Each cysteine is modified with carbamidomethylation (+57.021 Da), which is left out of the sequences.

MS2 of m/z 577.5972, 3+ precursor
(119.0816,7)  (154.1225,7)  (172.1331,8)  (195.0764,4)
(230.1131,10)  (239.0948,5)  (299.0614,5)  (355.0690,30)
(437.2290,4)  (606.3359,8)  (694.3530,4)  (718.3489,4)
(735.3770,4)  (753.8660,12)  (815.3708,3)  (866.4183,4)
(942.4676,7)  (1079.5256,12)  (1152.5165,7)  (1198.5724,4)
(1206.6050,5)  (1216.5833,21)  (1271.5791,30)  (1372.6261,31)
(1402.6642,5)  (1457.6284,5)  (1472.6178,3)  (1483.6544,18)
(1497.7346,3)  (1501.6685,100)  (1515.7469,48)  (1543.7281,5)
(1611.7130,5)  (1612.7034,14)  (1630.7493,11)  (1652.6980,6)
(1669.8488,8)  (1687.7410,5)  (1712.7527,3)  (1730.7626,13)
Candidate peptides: unassigned
Measured neutral mass: 1729.770 Da

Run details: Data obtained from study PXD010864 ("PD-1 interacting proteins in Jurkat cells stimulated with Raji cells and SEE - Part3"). Sampled organism(s): Homo sapiens. Experimental condition: strain: Jurkat T cells with Raji B cells; material: cell lysate; extract: Strep-Tactin affinity purification of PD-1 complexes. Digestion was done with trypsin. The instrument was Orbitrap Fusion Lumos. The peak lists were processed by MaxQuant, which moves fragments of known charge to their 1+ m/z.